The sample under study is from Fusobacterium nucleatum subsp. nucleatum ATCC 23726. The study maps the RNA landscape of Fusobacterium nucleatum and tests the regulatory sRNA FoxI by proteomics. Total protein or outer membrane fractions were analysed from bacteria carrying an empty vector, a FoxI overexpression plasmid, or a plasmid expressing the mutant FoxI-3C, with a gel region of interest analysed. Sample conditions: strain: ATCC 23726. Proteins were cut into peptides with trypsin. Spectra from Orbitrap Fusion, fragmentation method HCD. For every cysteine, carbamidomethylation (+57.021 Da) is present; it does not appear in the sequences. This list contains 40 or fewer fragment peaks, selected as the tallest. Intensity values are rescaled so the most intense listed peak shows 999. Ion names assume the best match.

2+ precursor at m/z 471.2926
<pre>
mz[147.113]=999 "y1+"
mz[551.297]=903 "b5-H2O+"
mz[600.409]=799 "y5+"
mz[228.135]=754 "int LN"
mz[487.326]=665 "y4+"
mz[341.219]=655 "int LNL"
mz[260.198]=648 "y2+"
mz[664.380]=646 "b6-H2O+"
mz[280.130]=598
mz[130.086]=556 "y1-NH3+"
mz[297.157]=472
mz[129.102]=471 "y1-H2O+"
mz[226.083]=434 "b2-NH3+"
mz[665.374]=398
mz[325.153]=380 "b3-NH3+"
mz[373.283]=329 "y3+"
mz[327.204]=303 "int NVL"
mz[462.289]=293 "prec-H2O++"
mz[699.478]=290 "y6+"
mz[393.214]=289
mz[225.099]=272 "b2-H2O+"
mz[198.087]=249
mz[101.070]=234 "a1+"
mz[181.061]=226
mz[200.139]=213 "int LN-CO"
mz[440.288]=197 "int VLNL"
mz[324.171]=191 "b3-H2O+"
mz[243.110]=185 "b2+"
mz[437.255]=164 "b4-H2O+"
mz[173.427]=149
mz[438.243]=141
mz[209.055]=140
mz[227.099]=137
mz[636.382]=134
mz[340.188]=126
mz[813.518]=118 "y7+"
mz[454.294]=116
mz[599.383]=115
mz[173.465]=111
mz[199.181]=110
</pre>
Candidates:
  QNVLNLIK (99%)
Modifications: none
Bond coverage: 7 of 7
Residues whose order the peaks leave open: none